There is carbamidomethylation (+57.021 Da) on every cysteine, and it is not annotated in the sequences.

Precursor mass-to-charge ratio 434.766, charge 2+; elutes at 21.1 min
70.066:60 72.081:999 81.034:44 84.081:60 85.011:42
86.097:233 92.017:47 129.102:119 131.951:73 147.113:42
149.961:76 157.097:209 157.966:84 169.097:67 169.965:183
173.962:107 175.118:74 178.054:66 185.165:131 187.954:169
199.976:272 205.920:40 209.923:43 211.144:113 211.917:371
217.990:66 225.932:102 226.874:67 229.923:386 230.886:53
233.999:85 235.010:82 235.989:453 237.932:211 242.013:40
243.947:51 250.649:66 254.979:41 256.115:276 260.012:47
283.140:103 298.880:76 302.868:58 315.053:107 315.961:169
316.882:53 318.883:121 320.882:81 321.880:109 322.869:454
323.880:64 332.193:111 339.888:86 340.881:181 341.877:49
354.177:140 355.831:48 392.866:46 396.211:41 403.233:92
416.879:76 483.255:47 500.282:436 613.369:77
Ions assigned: {"imm. P": 70.066, "imm. V": 72.081, "imm. K-NH3": 84.081, "imm. L/I": 86.097, "a2": 129.102, "y1": 147.113, "b2": 157.097, "y5(2+)": 250.649, "int(PAN)": 283.140, "y3": 332.193, "int(PANA)": 354.177, "y4": 403.233, "y5-NH3": 483.255, "y5": 500.282, "y6": 613.369}
Proposed peptide: VGVLPANAK (0.99)
Chemical formula: C39H69N11O11
Share of listed intensity explained: 33%
Bond coverage: 6 of 8
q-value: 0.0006
Measured neutral mass: 867.517 Da
Residues whose order the peaks leave open: V1-G2, N7-A8

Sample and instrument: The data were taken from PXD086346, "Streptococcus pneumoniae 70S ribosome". Source species: Streptococcus pneumoniae TIGR4. The digesting enzyme was trypsin. The spectra were recorded on Q Exactive HF.